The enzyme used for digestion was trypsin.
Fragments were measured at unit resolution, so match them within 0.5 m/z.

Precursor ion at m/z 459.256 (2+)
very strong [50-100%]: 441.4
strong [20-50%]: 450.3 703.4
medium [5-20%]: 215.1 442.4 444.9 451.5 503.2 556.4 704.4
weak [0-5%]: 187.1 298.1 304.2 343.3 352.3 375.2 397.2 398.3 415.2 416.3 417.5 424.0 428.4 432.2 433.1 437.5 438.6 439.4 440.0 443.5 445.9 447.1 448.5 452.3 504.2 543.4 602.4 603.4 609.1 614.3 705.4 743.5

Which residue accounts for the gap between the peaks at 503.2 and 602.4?
The residue matching the gap of 99.2 is valine (V), residue mass 99.1.

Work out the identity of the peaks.
187.1 (a2), 215.1 (b2), 298.1 (b3-H2O), 304.2 (y2), 352.3 (y6++), 375.2 (y3), 397.2 (b4-H2O), 415.2 (b4), 416.3 (b4 M+1), 450.3 (precursor-H2O++), 503.2 (y4), 504.2 (y4 M+1), 543.4 (b5), 602.4 (y5), 603.4 (y5 M+1), 703.4 (y6), 704.4 (y6 M+1)

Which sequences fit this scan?
LTTVQAER
Estimated confidence: secure, 99%
Also possible: none close